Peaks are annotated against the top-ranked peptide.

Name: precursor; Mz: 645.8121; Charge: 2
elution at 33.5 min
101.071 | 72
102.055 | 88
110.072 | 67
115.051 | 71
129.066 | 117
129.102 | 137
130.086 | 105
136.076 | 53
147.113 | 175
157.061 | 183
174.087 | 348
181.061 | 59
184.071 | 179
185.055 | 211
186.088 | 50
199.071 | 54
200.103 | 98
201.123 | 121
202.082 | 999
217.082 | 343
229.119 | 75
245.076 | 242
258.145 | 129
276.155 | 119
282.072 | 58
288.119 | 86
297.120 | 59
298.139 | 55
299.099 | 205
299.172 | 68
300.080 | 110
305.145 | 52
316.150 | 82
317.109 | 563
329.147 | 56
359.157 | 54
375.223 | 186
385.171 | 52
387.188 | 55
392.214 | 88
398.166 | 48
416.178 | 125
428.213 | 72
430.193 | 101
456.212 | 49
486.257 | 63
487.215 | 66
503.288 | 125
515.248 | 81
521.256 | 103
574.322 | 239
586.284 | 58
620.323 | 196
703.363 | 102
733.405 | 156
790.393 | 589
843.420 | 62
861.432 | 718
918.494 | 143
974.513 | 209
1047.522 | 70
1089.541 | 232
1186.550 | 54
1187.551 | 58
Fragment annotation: 101.07: imm. Q, 102.06: imm. E, 129.10: y1-H2O+, 130.09: y1-NH3+, 147.11: y1+, 174.09: a2+, 184.07: b2-H2O+, 185.06: b2-NH3+, 199.07: internal SE-H2O, 200.10: internal AQ, 201.12: internal DL-CO, 202.08: b2+, 217.08: internal SE, 229.12: internal DL, 258.15: y2-H2O+, 276.16: y2+, 288.12: internal ASE, 298.14: internal SDL-H2O, 299.10: b3-H2O+, 299.17: internal AQV, 300.08: b3-NH3+, 316.15: internal SDL, 317.11: b3+, 329.15: internal EAQ, 359.16: internal ASEA, 375.22: y3+, 387.19: y7-NH3++, 416.18: internal SEAQ, 428.21: internal EAQV, 430.19: b4+, 486.26: y4-NH3+, 574.32: y5+, 703.36: y6+, 790.39: y7+, 843.42: y8-H2O+, 861.43: y8+, 974.51: y9+, 1089.54: y10+
Proposed sequence: NSDLASEAQVEK
Confidence: 99%
Chemical formula: C52H87N15O23
Calculated mass: 1289.6099 Da
Precursor error: -0.2 ppm
Explained intensity: 76%
Bond coverage: 9 of 11
Protein match: EG:100G10.1 protein (EG:100G10.1, O76861)
Protein positions: 195-206
Taxon: Drosophila melanogaster
Measured neutral mass: 1289.610 Da
Stretches of unproven order: N1-S2, A8-Q9

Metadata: Organism of origin: Drosophila melanogaster. The protease used was trypsin. Note that the data were acquired on Q Exactive with HCD fragmentation.